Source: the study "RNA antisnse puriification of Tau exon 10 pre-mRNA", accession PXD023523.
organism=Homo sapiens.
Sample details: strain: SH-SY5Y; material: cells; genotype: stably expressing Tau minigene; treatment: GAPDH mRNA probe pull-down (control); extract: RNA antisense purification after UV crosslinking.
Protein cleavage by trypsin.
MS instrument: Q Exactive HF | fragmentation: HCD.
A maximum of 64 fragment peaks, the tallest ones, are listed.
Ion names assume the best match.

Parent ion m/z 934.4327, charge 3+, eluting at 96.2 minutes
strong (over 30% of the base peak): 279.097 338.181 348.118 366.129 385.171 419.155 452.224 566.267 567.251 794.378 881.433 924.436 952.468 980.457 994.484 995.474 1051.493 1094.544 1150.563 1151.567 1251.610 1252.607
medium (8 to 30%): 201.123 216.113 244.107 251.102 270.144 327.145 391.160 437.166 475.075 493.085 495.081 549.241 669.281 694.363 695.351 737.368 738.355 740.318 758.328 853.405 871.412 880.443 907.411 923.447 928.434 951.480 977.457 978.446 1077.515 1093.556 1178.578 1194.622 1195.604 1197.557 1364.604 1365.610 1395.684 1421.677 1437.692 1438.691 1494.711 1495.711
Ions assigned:
m/z 338.181: y2 +YR
m/z 452.224: y3 +N
m/z 566.267: y4 +N
m/z 794.378: y5 +K(+100.02)
m/z 980.457: y6 +W
m/z 1051.493: y7 +A
m/z 1150.563: y8 +V
m/z 1251.610: y9 +T
m/z 1437.692: y10 +W
m/z 1494.711: y11 +G
m/z 279.097: b2 +YD
m/z 366.129: b3 +S
m/z 437.166: b4 +A
m/z 1364.604: b15
m/z 549.241: y4-NH3
m/z 881.433: y14-H2O 2+
m/z 348.118: b3-H2O
m/z 419.155: b4-H2O
m/z 251.102: a2
m/z 928.434: parent-H2O 3+
m/z 201.123: int TV
m/z 216.113: int GW-CO
m/z 244.107: int GW
m/z 270.144: int PAT
m/z 385.171: int PATD
m/z 1151.567: y8 iso1
m/z 1252.607: y9 iso1
m/z 1365.610: b15 iso1
m/z 1495.711: y11 iso1
Interpretation: YDSAPATDGSGTALGWTVAWK(+100.02)NNYR
How sure: probable, 90%
PTMs: succinylation on K21
Formula: C124H177N33O42
Calculated monoisotopic mass: 2800.2729 Da
Bond coverage: 13 of 24
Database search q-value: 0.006
Residues whose order the peaks leave open: Y1-D2, P5-L14, Y24-R25